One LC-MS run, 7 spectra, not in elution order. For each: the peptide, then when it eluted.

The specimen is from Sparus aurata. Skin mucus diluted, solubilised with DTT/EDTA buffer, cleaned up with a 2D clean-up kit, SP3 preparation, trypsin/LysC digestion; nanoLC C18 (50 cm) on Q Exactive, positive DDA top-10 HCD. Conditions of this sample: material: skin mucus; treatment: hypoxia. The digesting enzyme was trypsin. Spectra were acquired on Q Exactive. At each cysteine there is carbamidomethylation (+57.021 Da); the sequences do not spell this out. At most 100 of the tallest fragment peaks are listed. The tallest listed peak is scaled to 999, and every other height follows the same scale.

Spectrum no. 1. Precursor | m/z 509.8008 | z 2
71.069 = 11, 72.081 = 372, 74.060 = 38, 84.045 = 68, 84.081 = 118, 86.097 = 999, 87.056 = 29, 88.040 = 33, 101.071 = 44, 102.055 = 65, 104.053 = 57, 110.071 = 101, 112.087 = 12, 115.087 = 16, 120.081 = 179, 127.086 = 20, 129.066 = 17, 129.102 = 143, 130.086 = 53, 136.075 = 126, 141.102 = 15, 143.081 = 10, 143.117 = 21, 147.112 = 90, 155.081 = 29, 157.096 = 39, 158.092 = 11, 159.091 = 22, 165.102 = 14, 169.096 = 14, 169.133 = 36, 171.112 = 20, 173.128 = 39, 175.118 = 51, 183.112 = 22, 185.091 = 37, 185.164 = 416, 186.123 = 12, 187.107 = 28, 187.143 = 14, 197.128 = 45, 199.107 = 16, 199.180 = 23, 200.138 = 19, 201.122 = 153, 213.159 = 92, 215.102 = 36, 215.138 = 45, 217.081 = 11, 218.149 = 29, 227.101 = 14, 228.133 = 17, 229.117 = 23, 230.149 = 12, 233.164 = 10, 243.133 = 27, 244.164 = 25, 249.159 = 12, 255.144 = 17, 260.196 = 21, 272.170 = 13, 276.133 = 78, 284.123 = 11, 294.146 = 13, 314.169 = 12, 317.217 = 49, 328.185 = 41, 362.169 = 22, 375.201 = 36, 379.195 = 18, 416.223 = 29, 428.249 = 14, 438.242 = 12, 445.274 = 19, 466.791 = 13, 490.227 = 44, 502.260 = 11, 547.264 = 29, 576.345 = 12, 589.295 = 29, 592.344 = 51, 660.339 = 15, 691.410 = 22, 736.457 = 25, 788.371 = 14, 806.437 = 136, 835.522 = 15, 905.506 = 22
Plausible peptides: {"LVDVFQVAK": 0.99}
Peak identities:
y1 +K	147.112
y2 +A	218.149
y3 +V	317.217
y4 +Q	445.274
y5 +F	592.344
y6 +V	691.410
y7 +D	806.437
y8 +V	905.506
b2 +LV	213.159
b3 +D	328.185
y1-H2O	129.102
y1-NH3	130.086
y2-H2O	200.138
y2-NH3	201.122
y4-NH3	428.249
a2	185.164
int. VA-CO	143.117
int. VA	171.112
int. VD-CO	187.107
int. VD	215.102
int. QV	228.133
int. FQ	276.133
int. VDV	314.169
int. DVF	362.169
int. VFQ	375.201
int. DVFQ	490.227
immonium V	72.081
immonium Q-NH3	84.045
immonium K-NH3	84.081
immonium L/I	86.097
immonium D	88.040
immonium Q	101.071
immonium F	120.081
Elution time: 88.1 minutes

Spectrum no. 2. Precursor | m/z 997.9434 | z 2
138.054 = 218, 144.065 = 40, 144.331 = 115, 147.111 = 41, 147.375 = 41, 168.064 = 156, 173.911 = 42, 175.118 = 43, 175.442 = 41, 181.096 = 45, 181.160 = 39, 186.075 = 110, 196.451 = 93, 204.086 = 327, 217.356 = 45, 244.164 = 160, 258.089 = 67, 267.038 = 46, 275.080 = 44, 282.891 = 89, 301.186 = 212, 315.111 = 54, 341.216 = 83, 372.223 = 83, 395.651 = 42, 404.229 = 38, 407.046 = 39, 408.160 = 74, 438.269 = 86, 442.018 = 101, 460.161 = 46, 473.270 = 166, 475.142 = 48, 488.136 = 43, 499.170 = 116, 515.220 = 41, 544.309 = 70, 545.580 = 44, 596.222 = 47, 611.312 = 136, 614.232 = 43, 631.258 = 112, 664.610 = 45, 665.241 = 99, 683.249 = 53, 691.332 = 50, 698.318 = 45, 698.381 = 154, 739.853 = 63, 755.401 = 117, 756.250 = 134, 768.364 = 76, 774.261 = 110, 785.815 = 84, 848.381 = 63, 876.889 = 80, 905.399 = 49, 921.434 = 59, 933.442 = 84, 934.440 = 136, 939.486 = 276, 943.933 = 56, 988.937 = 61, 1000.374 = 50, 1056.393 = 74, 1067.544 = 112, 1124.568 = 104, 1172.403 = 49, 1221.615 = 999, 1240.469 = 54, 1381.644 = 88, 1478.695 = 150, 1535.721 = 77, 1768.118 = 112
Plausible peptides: {"GGAGGCGPCPGAGPSGPGATAGPK": 0.99}
Peak identities:
y1 +K	147.111
y2 +P	244.164
y3 +G	301.186
y4 +A	372.223
y5 +T	473.270
y6 +A	544.309
y8 +PG	698.381
y9 +G	755.401
y11 +PS	939.486
y13 +AG	1067.544
y14 +G	1124.568
y15 +P	1221.615
y15++	611.312
y16 +C	1381.644
y16++	691.332
y17 +P	1478.695
y17++	739.853
y18 +G	1535.721
y18++	768.364
y19++ +C	848.381
y20++ +G	876.889
y21++ +G	905.399
b6	460.161
b8 +GP	614.232
b9 +C	774.261
b13	1056.393
b15 +PS	1240.469
b7-H2O	499.170
b8-H2O	596.222
b9-H2O	756.250
prec-H2O++	988.937
int. PC	258.089
int. GGC	275.080
int. CGP	315.111
int. CGPC	475.142
Elution time: 30.9 minutes

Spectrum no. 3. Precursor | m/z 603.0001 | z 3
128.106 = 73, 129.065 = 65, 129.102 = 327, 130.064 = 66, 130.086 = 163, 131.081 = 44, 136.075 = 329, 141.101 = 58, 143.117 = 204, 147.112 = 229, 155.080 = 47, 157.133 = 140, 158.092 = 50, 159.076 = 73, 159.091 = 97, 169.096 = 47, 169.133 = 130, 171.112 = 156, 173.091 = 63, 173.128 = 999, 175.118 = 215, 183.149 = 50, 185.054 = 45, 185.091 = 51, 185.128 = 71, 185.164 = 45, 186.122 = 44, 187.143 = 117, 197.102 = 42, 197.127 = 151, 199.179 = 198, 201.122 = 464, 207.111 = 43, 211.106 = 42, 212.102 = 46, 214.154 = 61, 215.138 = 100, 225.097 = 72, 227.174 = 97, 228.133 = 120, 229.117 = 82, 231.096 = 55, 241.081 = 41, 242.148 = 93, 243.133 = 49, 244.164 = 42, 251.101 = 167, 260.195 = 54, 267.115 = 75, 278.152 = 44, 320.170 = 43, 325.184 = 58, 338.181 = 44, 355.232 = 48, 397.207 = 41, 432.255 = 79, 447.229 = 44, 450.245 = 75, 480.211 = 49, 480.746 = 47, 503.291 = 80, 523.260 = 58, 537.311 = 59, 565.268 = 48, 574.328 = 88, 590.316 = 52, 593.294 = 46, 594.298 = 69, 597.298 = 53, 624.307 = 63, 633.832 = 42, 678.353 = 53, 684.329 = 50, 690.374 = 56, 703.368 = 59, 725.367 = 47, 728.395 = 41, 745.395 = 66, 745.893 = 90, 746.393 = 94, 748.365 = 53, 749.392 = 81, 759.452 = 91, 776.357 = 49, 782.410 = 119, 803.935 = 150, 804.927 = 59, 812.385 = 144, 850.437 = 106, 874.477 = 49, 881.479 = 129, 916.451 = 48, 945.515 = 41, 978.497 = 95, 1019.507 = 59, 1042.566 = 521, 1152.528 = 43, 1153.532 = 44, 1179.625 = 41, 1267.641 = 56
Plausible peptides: {"TVVQLSHPADMQLVLR": 0.99}
Peak identities:
y1 +R	175.118
y6	759.452
y7 +D	874.477
y8 +A	945.515
y9 +P	1042.566
y10 +H	1179.625
y10++	590.316
y11++ +S	633.832
y12++ +L	690.374
y14++ +VQ	803.935
b2 +TV	201.122
y1-NH3	158.092
y13-H2O++	745.395
y13-NH3++	745.893
a2	173.128
int. LSH-H2O	320.170
int. LSH	338.181
y13-NH3++ M+1	746.393
Elution time: 99.4 minutes

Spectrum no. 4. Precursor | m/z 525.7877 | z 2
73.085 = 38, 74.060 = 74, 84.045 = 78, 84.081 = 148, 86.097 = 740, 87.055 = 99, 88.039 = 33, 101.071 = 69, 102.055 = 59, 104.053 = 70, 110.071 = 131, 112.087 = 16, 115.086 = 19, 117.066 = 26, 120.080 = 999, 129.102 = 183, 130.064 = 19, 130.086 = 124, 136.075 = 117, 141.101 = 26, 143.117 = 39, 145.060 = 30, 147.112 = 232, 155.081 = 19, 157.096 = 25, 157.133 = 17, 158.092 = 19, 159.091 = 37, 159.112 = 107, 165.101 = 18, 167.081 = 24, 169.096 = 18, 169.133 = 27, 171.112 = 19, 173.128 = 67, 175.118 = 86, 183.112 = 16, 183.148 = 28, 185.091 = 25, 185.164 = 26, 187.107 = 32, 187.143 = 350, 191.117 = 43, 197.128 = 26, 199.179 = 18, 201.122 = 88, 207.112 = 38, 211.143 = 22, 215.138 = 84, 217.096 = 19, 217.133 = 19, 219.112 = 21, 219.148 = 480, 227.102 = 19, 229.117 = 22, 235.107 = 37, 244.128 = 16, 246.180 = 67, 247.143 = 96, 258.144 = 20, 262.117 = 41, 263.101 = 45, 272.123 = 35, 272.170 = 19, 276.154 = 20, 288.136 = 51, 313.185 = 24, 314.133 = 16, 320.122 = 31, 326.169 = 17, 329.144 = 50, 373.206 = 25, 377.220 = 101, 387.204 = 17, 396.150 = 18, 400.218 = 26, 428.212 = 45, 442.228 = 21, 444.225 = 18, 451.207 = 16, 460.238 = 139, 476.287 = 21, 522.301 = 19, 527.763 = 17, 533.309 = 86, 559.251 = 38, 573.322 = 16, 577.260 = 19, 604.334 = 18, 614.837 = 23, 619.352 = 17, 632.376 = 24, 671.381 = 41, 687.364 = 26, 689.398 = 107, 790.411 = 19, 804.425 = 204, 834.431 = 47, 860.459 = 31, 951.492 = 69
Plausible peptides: {"VFDGVGVMVK": 0.99}
Peak identities:
y1 +K	147.112
y2 +V	246.180
y3 +M	377.220
y4 +V	476.287
y5 +G	533.309
y6 +V	632.376
y7 +G	689.398
y8 +D	804.425
y9 +F	951.492
b2 +VF	247.143
y1-H2O	129.102
y1-NH3	130.086
a2	219.148
int. DGV	272.123
int. GVM	288.136
int. GVGV	313.185
int. FDG	320.122
int. DGVG	329.144
int. VGVM	387.204
immonium K-NH3	84.081
immonium D	88.039
immonium M	104.053
immonium F	120.080
Elution time: 80.2 minutes

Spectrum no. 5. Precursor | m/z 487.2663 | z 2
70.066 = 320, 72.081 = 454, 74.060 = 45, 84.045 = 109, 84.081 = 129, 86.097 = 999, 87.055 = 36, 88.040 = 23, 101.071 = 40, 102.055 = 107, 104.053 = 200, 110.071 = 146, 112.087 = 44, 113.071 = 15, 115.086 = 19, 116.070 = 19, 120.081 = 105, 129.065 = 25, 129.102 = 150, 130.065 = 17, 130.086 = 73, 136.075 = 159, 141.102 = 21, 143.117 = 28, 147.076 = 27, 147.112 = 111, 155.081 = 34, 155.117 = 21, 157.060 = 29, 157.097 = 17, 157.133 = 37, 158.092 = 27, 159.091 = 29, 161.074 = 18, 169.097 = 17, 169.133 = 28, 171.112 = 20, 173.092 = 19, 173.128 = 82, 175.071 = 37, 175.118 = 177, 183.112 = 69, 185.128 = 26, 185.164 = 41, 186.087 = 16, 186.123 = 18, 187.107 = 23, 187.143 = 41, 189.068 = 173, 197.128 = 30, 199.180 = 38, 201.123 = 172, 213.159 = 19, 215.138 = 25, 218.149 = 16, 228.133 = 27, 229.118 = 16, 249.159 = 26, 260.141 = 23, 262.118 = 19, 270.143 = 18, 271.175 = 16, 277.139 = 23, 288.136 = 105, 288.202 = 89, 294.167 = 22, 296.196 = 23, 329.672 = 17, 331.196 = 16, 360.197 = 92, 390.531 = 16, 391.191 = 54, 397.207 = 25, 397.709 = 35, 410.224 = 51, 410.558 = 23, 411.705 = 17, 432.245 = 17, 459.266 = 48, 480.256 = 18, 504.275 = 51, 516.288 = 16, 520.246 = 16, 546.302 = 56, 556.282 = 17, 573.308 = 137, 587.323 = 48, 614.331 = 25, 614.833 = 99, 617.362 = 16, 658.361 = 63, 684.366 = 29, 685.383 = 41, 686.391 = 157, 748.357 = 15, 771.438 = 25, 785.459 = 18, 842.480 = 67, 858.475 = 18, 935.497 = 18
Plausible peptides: {"MGVLNVGQR": 0.99}
Peak identities:
y1 +R	175.118
y3 +GQ	360.197
y4 +V	459.266
y5 +N	573.308
y6 +L	686.391
y7 +V	785.459
y8 +G	842.480
b2 +MG	189.068
b3 +V	288.136
b6 +LNV	614.331
y1-NH3	158.092
y5-NH3	556.282
a2	161.074
a3	260.141
int. GV-CO	129.102
int. GV	157.097
int. VL-CO	185.164
int. GQ	186.087
int. VL	213.159
int. LN	228.133
immonium V	72.081
immonium Q-NH3	84.045
immonium L/I	86.097
immonium N	87.055
immonium Q	101.071
immonium M	104.053
immonium R-NH3	112.087
Elution time: 49.2 minutes

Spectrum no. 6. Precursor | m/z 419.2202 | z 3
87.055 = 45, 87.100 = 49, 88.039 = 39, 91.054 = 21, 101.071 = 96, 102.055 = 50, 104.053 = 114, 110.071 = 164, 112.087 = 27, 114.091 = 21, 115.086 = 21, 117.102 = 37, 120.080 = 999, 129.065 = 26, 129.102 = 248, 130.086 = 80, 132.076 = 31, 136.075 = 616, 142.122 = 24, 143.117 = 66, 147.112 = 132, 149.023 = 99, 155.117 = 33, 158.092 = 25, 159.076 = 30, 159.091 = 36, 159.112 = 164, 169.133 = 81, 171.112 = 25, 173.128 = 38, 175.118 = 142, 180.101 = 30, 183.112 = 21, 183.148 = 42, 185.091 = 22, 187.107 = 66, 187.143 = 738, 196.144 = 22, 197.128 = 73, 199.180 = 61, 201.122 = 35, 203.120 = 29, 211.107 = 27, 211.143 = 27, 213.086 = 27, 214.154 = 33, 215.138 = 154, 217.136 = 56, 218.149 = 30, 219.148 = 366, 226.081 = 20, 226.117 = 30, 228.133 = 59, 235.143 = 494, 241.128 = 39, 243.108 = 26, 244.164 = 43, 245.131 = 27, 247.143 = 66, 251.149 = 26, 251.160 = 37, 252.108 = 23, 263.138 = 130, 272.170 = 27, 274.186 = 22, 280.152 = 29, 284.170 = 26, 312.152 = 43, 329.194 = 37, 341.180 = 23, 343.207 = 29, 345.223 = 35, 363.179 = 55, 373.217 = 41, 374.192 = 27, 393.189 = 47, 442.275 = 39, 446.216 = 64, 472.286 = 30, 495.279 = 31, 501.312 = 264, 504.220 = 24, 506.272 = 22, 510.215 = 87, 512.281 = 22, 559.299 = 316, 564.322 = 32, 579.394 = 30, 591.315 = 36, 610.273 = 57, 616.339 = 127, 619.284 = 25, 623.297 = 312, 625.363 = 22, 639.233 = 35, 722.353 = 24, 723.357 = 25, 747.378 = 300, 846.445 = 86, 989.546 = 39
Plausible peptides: {"FVYVMDTRPK": 0.99}
Peak identities:
y1 +K	147.112
y2 +P	244.164
y4 +TR	501.312
y4++	251.160
y5 +D	616.339
y6 +M	747.378
y6++	374.192
y7 +V	846.445
b2 +FV	247.143
y1-H2O	129.102
y1-NH3	130.086
a2	219.148
int. MDTR	504.220
immonium D	88.039
immonium M	104.053
immonium R-NH3	112.087
immonium F	120.080
immonium Y	136.075
Elution time: 51.2 minutes

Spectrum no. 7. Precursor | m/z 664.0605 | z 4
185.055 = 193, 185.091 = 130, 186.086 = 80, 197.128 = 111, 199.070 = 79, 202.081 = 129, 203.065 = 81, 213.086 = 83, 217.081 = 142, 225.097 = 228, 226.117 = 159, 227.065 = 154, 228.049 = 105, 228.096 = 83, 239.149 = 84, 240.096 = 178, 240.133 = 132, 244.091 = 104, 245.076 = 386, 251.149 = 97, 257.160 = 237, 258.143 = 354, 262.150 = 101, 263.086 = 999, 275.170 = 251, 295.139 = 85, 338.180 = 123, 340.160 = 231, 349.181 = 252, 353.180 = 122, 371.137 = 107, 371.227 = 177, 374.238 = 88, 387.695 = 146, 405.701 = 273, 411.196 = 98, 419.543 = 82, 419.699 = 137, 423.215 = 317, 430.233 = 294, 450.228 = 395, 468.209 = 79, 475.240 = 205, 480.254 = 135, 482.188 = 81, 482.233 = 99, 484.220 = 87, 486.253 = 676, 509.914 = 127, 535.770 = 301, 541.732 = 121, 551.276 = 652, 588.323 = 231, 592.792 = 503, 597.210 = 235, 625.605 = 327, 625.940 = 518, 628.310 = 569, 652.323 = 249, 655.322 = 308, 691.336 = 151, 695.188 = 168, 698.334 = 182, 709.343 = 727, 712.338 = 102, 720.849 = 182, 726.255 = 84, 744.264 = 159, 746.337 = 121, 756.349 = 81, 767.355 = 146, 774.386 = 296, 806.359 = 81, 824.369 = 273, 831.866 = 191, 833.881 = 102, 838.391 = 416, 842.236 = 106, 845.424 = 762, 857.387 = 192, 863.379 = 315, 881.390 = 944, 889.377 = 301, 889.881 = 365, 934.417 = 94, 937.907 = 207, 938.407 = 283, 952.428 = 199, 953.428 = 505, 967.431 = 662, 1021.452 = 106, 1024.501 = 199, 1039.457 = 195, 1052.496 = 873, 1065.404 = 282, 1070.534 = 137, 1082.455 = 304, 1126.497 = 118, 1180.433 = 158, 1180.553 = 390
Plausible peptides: {"SHLHIGEAPQNAANSSSAGDGTTTSSR": 0.99}
Peak identities:
y2 +SR	262.150
y3 +S	349.181
y4 +T	450.228
y5 +T	551.276
y6 +T	652.323
y7 +G	709.343
y8 +D	824.369
y9 +G	881.390
y10 +A	952.428
y11 +S	1039.457
y12 +S	1126.497
b2 +SH	225.097
b3 +L	338.180
b4 +H	475.240
b5 +I	588.323
b7 +GE	774.386
b7++	387.695
b8 +A	845.424
b8++	423.215
b10 +PQ	1070.534
b10++	535.770
b11++ +N	592.792
b12++ +A	628.310
b14++ +AN	720.849
b15+++ +S	509.914
y7-H2O	691.336
y8-H2O	806.359
y9-H2O	863.379
y10-H2O	934.417
y10-NH3++	468.209
y11-H2O	1021.452
b14-NH3++	712.338
int. AGD	244.091
int. PQN	340.160
int. APQN	411.196
int. PQNAA	482.233
Elution time: 35.4 minutes